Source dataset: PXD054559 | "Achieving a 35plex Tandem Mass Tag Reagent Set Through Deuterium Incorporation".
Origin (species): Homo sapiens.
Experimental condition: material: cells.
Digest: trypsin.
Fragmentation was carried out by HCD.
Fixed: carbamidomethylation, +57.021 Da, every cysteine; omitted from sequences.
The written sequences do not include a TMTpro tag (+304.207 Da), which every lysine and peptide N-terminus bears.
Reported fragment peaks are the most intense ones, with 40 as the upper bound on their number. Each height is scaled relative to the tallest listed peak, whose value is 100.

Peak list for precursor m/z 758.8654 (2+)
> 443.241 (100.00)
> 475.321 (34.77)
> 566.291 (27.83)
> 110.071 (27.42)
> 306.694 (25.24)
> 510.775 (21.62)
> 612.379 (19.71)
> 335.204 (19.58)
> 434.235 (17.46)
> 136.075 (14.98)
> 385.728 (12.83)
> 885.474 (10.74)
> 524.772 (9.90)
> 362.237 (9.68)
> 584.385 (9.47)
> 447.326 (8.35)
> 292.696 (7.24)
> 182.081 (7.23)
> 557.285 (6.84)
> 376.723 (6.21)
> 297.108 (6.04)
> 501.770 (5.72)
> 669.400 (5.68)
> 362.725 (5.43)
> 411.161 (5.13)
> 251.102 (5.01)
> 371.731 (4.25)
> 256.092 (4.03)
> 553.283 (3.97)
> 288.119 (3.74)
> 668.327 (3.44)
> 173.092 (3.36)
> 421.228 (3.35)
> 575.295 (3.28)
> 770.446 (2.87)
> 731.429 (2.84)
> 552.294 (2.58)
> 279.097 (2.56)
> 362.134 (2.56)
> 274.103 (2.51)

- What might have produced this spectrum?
  * GLHGTDYTADY (prob. 99%)

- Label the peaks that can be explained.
  y(1) 182.081, y(2) 297.108, b(1) 362.237, b(2) 475.321, b(3) 612.379, b(4) 669.400, b(5) 770.446, b(5)++ 385.728, b(6) 885.474, b(6)++ 443.241, b(7)++ 524.772, b(8)++ 575.295, b(10)++ 668.327, y(2)-H2O 279.097, b(5)-H2O++ 376.723, b(6)-H2O++ 434.235, b(8)-H2O++ 566.291, a(2) 447.326, a(3) 584.385, internal-TA 173.092, internal-GTD-H2O 256.092, internal-GTD 274.103, internal-TAD 288.119, internal-HGTD 411.161, imm. H 110.071, imm. Y 136.075

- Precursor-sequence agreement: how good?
  The theoretical m/z is 758.8656, which gives an error of -0.3 ppm.

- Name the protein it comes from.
  Importin-13 (IPO13, O94829), residues 953 to 963.

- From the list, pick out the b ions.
  b1, b2, b3, b4, b5, b6, b7, b8 and b10.